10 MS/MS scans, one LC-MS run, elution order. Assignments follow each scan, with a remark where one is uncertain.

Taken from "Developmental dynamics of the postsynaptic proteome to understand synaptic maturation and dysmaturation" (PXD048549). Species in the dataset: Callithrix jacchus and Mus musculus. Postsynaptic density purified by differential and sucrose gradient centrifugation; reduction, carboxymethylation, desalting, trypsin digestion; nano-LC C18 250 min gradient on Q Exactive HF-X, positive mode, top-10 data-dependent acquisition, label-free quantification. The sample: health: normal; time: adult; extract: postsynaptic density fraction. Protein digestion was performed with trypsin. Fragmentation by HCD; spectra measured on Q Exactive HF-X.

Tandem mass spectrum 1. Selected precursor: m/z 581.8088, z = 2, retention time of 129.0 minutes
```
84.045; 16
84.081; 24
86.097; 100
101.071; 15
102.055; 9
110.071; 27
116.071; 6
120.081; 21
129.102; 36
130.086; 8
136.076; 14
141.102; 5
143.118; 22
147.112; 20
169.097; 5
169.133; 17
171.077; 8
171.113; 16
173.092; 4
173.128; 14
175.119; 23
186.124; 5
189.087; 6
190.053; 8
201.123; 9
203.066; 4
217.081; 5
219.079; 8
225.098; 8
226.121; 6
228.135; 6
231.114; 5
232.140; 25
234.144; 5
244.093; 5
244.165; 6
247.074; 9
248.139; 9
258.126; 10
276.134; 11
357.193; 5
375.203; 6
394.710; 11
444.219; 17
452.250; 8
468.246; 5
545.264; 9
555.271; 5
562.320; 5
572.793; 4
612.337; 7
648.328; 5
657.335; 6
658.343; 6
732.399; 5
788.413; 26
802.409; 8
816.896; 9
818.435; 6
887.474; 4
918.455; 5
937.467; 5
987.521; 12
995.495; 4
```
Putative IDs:
* QFVPETQVSK [confident, 99%]
Bond coverage: 5 of 9; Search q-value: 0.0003; Peptide ends: one end was not made by the enzyme
Marked peaks:
* 147.11 = y_1
* 234.14 = y_2
* 562.32 = y_5
* 788.41 = y_7
* 394.71 = y_7++
* 887.47 = y_8
* 276.13 = b_2
* 375.20 = b_3
* 129.10 = y_1-H2O
* 130.09 = y_1-NH3
* 258.13 = b_2-H2O
* 357.19 = b_3-H2O
* 101.07 = a_1
* 248.14 = a_2
* 84.05 = imm. E-H2O
* 84.08 = imm. K-NH3
* 102.06 = imm. E
* 120.08 = imm. F

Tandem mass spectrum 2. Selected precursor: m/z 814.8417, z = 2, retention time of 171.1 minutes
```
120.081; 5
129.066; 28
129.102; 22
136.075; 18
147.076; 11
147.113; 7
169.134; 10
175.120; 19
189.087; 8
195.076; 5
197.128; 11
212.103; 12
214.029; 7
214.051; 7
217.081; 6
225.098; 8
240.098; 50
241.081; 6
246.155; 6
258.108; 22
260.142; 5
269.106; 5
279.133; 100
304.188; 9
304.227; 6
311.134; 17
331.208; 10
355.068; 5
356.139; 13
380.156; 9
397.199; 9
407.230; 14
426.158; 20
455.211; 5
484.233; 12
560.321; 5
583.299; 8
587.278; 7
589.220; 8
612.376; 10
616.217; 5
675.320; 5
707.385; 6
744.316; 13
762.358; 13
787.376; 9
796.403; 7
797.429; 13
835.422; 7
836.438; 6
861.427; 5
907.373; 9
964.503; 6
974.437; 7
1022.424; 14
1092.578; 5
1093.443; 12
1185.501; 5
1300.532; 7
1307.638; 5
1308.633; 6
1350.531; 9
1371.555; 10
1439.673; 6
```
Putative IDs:
* EQADYC[+58.0055]VSHMKPY [confident, 99%]
Bond coverage: 8 of 12; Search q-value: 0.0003; Peptide ends: one end was not made by the enzyme
Marked peaks:
* 279.13 = y_2
* 407.23 = y_3
* 675.32 = y_5
* 762.36 = y_6
* 861.43 = y_7
* 1185.50 = y_9
* 1300.53 = y_10
* 1371.56 = y_11
* 258.11 = b_2
* 1350.53 = b_11
* 240.10 = b_2-H2O
* 241.08 = b_2-NH3
* 311.13 = b_3-H2O
* 426.16 = b_4-H2O
* 589.22 = b_5-H2O
* 225.10 = SH internal
* 260.14 = MK internal
* 269.11 = HM internal
* 356.14 = SHM internal
* 397.20 = HMK internal
* 484.23 = SHMK internal
* 136.08 = imm. Y

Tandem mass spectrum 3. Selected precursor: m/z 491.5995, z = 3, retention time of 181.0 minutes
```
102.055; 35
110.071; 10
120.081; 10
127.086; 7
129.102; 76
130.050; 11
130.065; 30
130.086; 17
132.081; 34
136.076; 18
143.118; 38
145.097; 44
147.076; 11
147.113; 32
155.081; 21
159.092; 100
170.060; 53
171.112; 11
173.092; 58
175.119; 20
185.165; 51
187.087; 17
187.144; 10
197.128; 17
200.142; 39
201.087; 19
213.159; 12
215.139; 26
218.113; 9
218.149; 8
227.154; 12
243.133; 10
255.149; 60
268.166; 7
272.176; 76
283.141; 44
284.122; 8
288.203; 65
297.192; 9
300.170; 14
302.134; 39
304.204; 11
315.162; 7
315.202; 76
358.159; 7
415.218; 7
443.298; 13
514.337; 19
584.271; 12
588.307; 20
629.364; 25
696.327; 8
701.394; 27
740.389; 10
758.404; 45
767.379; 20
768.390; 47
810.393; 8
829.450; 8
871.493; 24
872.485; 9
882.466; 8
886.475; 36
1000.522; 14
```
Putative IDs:
* WLTAEIEDAKPAK as its M+1 isotope [confident, 99%]
Bond coverage: 10 of 12; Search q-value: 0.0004
Marked peaks:
* 147.11 = y_1
* 218.15 = y_2
* 315.20 = y_3
* 443.30 = y_4
* 514.34 = y_5
* 629.36 = y_6
* 758.40 = y_7
* 871.49 = y_8
* 1000.52 = y_9
* 300.17 = b_2
* 129.10 = y_1-H2O
* 130.09 = y_1-NH3
* 297.19 = y_3-H2O
* 740.39 = y_7-H2O
* 272.18 = a_2
* 284.12 = TAE-H2O internal
* 302.13 = TAE internal
* 358.16 = IED internal
* 415.22 = LTAE internal
* 102.06 = imm. E
* 159.09 = imm. W

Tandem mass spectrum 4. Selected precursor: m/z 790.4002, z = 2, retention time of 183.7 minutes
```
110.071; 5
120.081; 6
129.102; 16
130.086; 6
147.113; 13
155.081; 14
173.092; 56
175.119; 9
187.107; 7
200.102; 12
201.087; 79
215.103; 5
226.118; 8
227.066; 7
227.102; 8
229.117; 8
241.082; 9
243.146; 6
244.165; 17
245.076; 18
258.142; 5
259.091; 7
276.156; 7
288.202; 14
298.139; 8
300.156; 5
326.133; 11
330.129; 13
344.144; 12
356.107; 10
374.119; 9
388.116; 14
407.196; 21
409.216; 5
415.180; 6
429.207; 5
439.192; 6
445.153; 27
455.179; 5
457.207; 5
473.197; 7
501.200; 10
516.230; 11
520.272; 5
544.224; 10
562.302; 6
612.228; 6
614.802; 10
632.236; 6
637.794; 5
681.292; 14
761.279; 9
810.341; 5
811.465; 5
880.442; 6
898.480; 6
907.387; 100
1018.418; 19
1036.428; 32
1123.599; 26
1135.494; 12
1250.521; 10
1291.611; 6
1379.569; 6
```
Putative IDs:
* AAGAGEPQSPDELLPK [fairly confident, 90%]
Bond coverage: 5 of 15; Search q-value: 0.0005; Peptide ends: one end was not made by the enzyme
Marked peaks:
* 147.11 = y_1
* 244.17 = y_2
* 898.48 = y_8
* 1123.60 = y_10
* 562.30 = y_10++
* 200.10 = b_3
* 457.21 = b_6
* 129.10 = y_1-H2O
* 130.09 = y_1-NH3
* 439.19 = b_6-H2O
* 429.21 = a_6

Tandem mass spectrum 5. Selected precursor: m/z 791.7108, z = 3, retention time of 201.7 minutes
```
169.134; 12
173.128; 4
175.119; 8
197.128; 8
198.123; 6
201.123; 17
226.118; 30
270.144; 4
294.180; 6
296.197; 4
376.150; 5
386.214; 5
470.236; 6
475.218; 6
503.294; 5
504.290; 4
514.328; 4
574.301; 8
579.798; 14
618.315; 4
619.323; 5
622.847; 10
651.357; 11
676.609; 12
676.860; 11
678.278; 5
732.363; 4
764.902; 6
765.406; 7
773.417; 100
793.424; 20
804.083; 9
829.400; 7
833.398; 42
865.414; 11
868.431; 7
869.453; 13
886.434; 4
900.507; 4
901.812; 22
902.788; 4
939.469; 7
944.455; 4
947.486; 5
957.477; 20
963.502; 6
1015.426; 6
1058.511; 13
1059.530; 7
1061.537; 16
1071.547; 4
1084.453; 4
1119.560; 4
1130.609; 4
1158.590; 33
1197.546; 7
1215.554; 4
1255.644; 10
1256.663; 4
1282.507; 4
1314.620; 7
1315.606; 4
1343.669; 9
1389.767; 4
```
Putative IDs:
* ENFC[+58.0055]NIHVSLVPQPSSTGEQK as its M+1 isotope [tentative, 60%]
Marked peaks:
* 833.40 = y_8
* 1058.51 = y_10
* 1015.43 = b_8
* 1215.55 = b_10
* 1314.62 = b_11
* 1084.45 = b_9-H2O
* 1197.55 = b_10-H2O

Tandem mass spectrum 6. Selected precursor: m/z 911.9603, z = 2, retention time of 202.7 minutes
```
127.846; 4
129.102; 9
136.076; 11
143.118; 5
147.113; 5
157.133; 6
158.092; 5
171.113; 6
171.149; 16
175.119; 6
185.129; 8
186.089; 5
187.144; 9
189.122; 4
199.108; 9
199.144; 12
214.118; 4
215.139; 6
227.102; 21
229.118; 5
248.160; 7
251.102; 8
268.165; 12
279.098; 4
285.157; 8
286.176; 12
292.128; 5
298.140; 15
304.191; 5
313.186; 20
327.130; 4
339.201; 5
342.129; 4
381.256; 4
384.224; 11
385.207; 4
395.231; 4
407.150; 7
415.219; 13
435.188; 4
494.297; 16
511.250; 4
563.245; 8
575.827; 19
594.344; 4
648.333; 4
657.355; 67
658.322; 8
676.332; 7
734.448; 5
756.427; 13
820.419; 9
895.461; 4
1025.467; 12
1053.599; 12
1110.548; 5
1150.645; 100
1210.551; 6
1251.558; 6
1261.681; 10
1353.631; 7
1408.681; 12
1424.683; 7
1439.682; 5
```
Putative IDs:
* AITIAN[+0.9840]QTNC[+58.0055]PLYITK [leaning, 80%]
* AITIANQ[+0.9840]TNC[+58.0055]PLYITK [doubtful, 5%]
Positional isomers that this scan does not fully resolve.
Marked peaks under the best match:
* 147.11 = y_1
* 248.16 = y_2
* 734.45 = y_6
* 895.46 = y_7
* 1110.55 = y_9
* 1353.63 = y_11
* 1424.68 = y_12
* 185.13 = b_2
* 286.18 = b_3
* 129.10 = y_1-H2O
* 268.17 = b_3-H2O
* 157.13 = a_2
* 136.08 = imm. Y

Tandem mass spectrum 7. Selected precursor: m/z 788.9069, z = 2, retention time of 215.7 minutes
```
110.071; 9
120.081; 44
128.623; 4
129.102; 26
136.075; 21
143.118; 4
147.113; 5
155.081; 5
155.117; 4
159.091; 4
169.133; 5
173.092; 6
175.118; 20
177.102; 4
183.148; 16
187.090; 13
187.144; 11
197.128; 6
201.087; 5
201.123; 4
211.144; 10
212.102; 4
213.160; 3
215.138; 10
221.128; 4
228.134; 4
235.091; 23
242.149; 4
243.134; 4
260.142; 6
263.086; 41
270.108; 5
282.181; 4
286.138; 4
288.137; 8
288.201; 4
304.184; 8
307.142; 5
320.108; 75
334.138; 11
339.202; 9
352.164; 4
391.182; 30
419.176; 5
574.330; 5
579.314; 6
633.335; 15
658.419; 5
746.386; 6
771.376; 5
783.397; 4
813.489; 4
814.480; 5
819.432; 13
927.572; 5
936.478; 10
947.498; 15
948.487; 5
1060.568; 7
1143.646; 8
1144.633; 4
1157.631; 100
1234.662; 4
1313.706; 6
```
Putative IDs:
* MMGVPLQC[+58.0055]SALLVR as its M+1 isotope [confident, 99%]
Bond coverage: 8 of 13; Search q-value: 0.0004
Marked peaks:
* 175.12 = y_1
* 658.42 = y_6
* 819.43 = y_7
* 947.50 = y_8
* 1060.57 = y_9
* 1157.63 = y_10
* 579.31 = y_10++
* 1313.71 = y_12
* 263.09 = b_2
* 320.11 = b_3
* 419.18 = b_4
* 235.09 = a_2
* 391.18 = a_4
* 169.13 = VP-CO internal
* 183.15 = PL-CO internal
* 197.13 = VP internal
* 211.14 = PL internal
* 213.16 = LV internal
* 242.15 = LQ internal
* 288.14 = MGV internal
* 339.20 = PLQ internal

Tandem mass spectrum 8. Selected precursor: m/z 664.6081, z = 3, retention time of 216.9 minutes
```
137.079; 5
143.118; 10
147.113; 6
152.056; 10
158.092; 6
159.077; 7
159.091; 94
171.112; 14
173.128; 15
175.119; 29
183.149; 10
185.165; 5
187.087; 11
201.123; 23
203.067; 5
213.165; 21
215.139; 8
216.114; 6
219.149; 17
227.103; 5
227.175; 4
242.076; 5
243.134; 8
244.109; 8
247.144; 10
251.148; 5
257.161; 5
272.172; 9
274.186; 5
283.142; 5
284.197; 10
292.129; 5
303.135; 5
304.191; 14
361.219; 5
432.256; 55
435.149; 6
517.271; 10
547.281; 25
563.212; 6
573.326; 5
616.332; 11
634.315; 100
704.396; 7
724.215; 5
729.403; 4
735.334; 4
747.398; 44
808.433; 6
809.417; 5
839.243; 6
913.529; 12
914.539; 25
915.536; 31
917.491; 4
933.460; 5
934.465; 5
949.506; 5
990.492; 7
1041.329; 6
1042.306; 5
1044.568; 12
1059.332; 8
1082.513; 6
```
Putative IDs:
* N[+0.9840]GFDQC[+58.0055]DYGWLSDASVR [fairly confident, 95%]
Bond coverage: 13 of 16; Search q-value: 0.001
Marked peaks:
* 175.12 = y_1
* 274.19 = y_2
* 361.22 = y_3
* 432.26 = y_4
* 547.28 = y_5
* 634.32 = y_6
* 747.40 = y_7
* 990.49 = y_9
* 435.15 = b_4
* 563.21 = b_5
* 724.22 = b_6
* 839.24 = b_7
* 1059.33 = b_9
* 158.09 = y_1-NH3
* 257.16 = y_2-NH3
* 1041.33 = b_9-H2O
* 1042.31 = b_9-NH3
* 292.13 = a_3
* 159.08 = AS internal
* 173.13 = LS-CO internal
* 201.12 = LS internal
* 203.07 = SD internal
* 216.11 = GW-CO internal
* 244.11 = GW internal
* 159.09 = imm. W

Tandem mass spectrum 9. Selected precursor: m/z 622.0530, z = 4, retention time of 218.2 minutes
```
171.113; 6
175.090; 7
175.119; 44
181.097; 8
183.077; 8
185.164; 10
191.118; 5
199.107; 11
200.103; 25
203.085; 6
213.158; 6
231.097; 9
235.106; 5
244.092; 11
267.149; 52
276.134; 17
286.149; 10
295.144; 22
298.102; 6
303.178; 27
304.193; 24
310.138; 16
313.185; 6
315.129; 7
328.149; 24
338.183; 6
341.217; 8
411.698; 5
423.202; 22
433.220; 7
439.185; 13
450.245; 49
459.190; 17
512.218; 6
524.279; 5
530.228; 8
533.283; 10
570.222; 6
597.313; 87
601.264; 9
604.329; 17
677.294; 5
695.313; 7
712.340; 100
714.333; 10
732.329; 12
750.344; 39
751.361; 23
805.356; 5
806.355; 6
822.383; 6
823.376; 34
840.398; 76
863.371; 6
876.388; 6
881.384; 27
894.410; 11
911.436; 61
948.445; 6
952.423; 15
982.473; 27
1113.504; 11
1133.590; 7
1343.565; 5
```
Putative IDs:
* SLHSVYNFC[+58.0055]DKPWVFAQMVR [tentative, 50%]
Marked peaks:
* 175.12 = y_1
* 533.28 = y_4
* 267.15 = y_4++
* 604.33 = y_5
* 1133.59 = y_9
* 338.18 = b_3
* 524.28 = b_5
* 948.45 = b_8

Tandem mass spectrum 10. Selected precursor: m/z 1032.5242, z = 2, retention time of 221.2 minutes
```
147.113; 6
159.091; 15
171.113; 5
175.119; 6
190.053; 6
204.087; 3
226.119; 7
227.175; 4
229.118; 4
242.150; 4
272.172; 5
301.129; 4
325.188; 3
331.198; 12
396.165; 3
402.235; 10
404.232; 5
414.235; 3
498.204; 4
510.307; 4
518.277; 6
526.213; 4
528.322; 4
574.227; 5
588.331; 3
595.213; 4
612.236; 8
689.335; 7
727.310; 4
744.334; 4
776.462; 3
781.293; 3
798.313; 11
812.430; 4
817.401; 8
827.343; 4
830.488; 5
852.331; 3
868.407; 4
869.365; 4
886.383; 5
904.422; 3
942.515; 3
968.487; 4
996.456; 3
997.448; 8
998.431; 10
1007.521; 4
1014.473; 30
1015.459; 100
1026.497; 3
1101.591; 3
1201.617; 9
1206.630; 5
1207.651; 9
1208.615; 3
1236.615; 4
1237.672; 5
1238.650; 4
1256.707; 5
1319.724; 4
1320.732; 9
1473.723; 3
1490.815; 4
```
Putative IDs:
* DSWNAGIITVM[+15.9949]SALSVAPSK as its M+1 isotope [leaning, 65%]
Marked peaks:
* 147.11 = y_1
* 331.20 = y_3
* 402.24 = y_4
* 588.33 = y_6
* 1206.63 = y_12
* 1319.72 = y_13
* 574.23 = b_5
* 744.33 = b_7
* 727.31 = b_7-NH3
* 159.09 = imm. W
* 1320.73 = y_13 isotope